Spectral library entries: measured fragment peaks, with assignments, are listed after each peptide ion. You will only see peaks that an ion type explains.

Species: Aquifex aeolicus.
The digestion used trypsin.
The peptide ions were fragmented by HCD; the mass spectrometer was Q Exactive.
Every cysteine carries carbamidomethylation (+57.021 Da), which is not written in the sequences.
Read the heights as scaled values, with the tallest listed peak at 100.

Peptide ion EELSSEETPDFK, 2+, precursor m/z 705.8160
  mz:201.124 ab:14 LS internal
  mz:213.087 ab:23 PD internal
  mz:231.097 ab:100 a2
  mz:241.080 ab:37 b2-H2O
  mz:259.092 ab:86 b2
  mz:294.179 ab:40 y2
  mz:354.167 ab:20 b3-H2O
  mz:441.194 ab:12 b4-H2O
  mz:506.260 ab:75 y4
  mz:607.308 ab:31 y5
  mz:736.352 ab:28 y6
  mz:865.393 ab:30 y7
  mz:952.424 ab:72 y8
  mz:1021.444 ab:11 y9-H2O
  mz:1039.456 ab:87 y9
  mz:1152.546 ab:35 y10
P(correct): 99%